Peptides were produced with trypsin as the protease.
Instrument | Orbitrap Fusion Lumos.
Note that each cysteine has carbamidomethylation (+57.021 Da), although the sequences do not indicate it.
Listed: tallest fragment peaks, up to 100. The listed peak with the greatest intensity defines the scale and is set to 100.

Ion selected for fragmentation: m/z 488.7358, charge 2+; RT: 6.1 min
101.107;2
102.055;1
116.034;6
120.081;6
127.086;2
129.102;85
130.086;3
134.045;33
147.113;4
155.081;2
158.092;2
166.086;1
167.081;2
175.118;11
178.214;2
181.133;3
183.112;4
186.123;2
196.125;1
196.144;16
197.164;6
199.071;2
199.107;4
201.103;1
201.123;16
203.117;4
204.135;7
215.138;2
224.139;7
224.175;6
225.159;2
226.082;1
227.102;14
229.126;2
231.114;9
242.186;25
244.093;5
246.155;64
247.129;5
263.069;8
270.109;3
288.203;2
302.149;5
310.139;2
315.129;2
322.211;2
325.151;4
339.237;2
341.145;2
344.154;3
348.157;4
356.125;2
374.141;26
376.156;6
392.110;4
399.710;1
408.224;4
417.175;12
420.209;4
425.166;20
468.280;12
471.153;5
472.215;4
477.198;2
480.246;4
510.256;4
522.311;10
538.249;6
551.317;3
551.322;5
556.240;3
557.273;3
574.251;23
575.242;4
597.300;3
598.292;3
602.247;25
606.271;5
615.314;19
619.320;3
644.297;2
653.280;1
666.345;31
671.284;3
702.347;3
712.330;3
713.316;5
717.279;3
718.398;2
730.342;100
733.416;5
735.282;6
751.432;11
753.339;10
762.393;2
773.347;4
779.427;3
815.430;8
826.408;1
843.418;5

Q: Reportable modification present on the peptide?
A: Yep: oxidation on M5.

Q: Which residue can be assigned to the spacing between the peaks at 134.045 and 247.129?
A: With a residue mass of 113.084, leucine or isoleucine (L/I) matches the gap of 113.084.

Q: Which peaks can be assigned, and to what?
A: y1 (134.045), y2 (247.129), y6 (735.282), b2 (242.186), b3 (339.237), b4 (468.280), b5 (615.314), b6 (730.342), b7 (843.418), y1-18 (116.034), y6-64 (671.284), y6-18 (717.279), b2-18 (224.175), b2-17 (225.159), b3-17 (322.211), b5-64 (551.317), b5-18 (597.300), b5-17 (598.292), b6-64 (666.345), b6-18 (712.330), b6-17 (713.316), b7-64 (779.427), b7-17 (826.408), a1 (101.107), a6 (702.347), a7 (815.430), int EM[+15.9949]D (392.110), int PEM[+15.9949]DI (602.247), imm. E (102.055)

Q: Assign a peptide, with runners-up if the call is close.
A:
* KLPEM[+15.9949]DID 0.99

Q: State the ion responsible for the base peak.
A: The peak at m/z 730.342 belongs to b6, i.e. the first 6 residues (KLPEMD), charge 1+.

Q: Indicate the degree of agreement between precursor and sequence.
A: A theoretical m/z of 488.7364 puts the error at -1.3 ppm.

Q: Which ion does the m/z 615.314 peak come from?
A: At m/z 615.314 the ion is b5, which denotes the first 5 residues (KLPEM), charge 1+.